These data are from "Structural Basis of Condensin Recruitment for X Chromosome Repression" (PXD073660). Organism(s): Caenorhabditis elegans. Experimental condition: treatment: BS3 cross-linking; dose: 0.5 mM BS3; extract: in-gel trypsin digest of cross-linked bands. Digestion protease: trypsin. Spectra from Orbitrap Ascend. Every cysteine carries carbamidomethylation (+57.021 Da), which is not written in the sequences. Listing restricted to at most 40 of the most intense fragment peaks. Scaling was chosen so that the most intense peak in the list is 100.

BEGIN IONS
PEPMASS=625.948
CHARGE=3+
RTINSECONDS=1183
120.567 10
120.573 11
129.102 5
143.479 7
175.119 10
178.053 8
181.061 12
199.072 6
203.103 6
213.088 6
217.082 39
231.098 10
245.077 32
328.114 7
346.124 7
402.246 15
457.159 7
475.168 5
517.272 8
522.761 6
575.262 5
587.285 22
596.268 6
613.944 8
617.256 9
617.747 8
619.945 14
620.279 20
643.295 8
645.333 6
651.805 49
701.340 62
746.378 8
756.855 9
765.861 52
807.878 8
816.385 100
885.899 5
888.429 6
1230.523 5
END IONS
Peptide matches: {"DETEVEERNEQDVQR": "99%"}
PTMs: none
Calculated monoisotopic mass: 1874.8242 Da
Cleavages seen: 10 of 14
From protein: Condensin complex subunit dpy-26 (dpy-26, G5EGE9)
Taxon: Caenorhabditis elegans
Measured neutral mass: 1874.822 Da
Peptide ends: one end was not made by the enzyme
Order not shown by the fragments: D1-E2, R8-E10, V13-Q14
Peak labels:
816.385,y13++
701.340,y11++
765.861,y12++
651.805,y10++
217.082,a2
245.077,b2
587.285,y9++
620.279,p-NH3+++
402.246,y3
619.945,p-H2O+++
231.098,int ET
175.119,y1
756.855,y12-H2O++
807.878,y13-NH3++
517.272,y4
643.295,y10-NH3++
328.114,b3-H2O
346.124,b3
457.159,b4-H2O
522.761,y8++
213.088,int ET-H2O
203.103,int ET-CO
645.333,y5
475.168,b4